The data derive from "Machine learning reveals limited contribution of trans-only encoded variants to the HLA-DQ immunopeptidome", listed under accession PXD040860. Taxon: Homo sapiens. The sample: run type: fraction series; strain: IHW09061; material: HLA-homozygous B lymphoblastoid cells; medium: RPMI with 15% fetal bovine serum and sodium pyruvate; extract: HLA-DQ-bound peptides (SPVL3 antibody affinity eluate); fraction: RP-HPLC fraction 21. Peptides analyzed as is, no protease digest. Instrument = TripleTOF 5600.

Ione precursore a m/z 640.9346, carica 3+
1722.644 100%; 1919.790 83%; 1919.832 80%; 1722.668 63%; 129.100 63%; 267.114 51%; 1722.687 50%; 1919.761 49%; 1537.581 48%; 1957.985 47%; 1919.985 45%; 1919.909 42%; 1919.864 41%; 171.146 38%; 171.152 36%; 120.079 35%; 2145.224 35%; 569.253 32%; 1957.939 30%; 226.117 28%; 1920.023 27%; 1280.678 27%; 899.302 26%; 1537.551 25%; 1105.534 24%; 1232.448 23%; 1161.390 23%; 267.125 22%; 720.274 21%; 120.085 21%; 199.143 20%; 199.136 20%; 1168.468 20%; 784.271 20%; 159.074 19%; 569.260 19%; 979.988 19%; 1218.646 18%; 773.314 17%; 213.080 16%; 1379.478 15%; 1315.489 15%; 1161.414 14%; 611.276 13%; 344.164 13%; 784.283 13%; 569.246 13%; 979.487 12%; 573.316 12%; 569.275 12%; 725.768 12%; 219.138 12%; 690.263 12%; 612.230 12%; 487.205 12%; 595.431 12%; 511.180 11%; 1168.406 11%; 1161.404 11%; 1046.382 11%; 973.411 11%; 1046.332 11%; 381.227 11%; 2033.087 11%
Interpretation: VVGQSAFADFDGDGHM[Oxidation]DH [0.98]
PTMs: oxidation on M16 | Molecular formula: C81H113N23O30S | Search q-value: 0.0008 | Organism: Homo sapiens | Neutral mass: 1919.782 Da
What each peak is:
120.079 F immonium
171.152 a2
199.143 b2
612.230 y5
690.263 y12++
720.274 y7-CH4SO
725.768 y13++
784.271 y7
899.302 y8
1046.382 y9
1161.390 y10
1232.448 y11
1315.489 y12-CH4SO
1379.478 y12
1537.551 y14
1722.644 y16